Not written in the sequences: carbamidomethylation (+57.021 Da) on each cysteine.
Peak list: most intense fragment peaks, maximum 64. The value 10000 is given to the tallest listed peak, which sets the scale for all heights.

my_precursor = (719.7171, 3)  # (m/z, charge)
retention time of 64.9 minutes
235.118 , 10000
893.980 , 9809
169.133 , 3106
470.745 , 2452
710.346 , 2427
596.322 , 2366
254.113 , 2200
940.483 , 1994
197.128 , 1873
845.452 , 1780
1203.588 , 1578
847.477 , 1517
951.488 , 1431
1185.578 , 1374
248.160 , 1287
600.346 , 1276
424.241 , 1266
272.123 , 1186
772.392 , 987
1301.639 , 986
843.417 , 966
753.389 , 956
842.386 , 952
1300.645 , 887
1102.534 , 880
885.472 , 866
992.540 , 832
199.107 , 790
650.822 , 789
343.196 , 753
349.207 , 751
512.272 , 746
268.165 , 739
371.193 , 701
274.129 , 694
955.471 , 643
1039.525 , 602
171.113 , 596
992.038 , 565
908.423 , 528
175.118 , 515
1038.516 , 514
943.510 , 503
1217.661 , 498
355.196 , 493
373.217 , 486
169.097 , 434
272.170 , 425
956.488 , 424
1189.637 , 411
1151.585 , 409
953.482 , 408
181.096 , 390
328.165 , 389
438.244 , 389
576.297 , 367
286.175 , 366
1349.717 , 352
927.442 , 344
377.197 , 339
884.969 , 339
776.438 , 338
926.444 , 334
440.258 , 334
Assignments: y(1) 175.118, y(2) 272.170, y(3) 373.217, y(5) 600.346, y(7) 772.392, y(9) 940.483, y(9)++ 470.745, y(14) 1349.717, y(17)++ 845.452, y(18)++ 893.980, b(3) 272.123, b(4) 371.193, b(13) 1217.661, y(18)-H2O++ 884.969, y(18)-NH3++ 885.472, b(3)-H2O 254.113, a(4) 343.196, PPSR internal 438.244
Potential peptides:
  SSPVPPSRPAGLAPAGDQVTPR 0.99
PTMs: none; Formula: C93H153N29O30; Error: -2.0 ppm; Bonds covered: 10 of 21; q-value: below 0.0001; Taxon: Ruegeria pomeroyi; Neutral mass: 2156.129 Da; Order not fixed by the main ion series: S1-P3, P6-R8, P9-A13, P14-A15, G16-D17, Q18-V19
Looks chimeric with: HPTFLSNEYTTK, charge 2, m/z 719.35; its peaks: b(2) 235.118, y(2) 248.160, y(3) 349.207, y(4) 512.272, b(5) 596.322, y(7) 842.386, y(8) 955.471, y(9) 1102.534, y(10) 1203.588, y(11) 1300.645

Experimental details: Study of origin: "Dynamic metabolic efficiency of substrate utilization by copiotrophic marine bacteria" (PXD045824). The study's record names Alteromonas macleodii and Ruegeria pomeroyi DSS-3. Two copiotrophic marine bacteria, Ruegeria pomeroyi DSS-3 and Alteromonas macleodii MIT1002, were grown in batch culture on glucose, acetate, or both at equal carbon equivalents. Growth, uptake, respiration and gene and protein expression were followed through the growth cycle to understand determinants of bacterial growth and carbon use efficiency. Proteomes of biological triplicates were measured by label-free LC-MS/MS. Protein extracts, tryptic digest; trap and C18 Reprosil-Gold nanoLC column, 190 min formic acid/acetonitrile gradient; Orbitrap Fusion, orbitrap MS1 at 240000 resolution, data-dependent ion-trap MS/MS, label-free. Conditions of this sample: strain: DSS-3; material: cells; medium: acetate. Proteins were subjected to digestion with trypsin. Instrument used: Orbitrap Fusion.